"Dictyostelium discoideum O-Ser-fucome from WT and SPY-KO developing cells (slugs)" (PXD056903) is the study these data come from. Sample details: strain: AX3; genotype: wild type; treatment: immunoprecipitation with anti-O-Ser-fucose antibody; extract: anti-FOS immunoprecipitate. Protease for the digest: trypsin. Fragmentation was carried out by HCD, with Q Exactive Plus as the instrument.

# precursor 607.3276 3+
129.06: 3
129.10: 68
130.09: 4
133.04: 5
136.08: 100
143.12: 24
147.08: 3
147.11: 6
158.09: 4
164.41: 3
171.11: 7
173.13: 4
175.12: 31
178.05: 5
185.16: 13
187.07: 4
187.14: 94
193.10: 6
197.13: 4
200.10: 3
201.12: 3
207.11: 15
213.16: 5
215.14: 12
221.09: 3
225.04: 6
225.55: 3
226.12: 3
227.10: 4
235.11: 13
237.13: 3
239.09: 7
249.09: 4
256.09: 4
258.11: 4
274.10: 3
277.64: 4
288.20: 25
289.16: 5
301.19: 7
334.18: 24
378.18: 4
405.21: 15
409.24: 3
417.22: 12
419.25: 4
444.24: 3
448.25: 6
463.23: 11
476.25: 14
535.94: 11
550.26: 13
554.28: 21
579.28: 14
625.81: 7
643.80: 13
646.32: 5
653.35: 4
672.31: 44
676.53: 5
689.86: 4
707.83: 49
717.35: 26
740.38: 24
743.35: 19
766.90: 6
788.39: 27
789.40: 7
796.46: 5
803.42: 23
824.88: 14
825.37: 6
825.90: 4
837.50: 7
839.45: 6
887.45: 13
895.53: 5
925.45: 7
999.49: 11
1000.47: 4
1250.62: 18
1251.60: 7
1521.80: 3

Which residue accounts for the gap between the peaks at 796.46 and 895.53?
The gap amounts to 99.07; the matching residue is valine (V) at residue mass 99.07.

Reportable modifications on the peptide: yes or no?
No, none to report.

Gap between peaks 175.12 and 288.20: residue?
With a residue mass of 113.08, leucine or isoleucine (L/I) matches the gap of 113.08.

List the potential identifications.
TLGGLKPEVHAANDEIR, confident

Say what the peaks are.
175.12	y1 +R
288.20	y2 +I
646.32	y5 +NDE
717.35	y6 +A
788.39	y7 +A
925.45	y8 +H
463.23	y8^2
1250.62	y11 +PEV
625.81	y11^2
689.86	y12^2 +K
803.42	y15^2 +GGL
215.14	b2 +TL
796.46	b8
895.53	b9 +V
766.90	b15^2
158.09	y1-NH3
197.13	b2-H2O
187.14	a2
Likely interfering peptide: GLYAAGESAC(cam)VSVHGANR (3+, m/z 606.96): b2 171.11, b3 334.18, b4 405.21, y4 417.22, b5 476.25, y5 554.28, y6 653.35, y7 740.38, y8 839.45, y9 999.49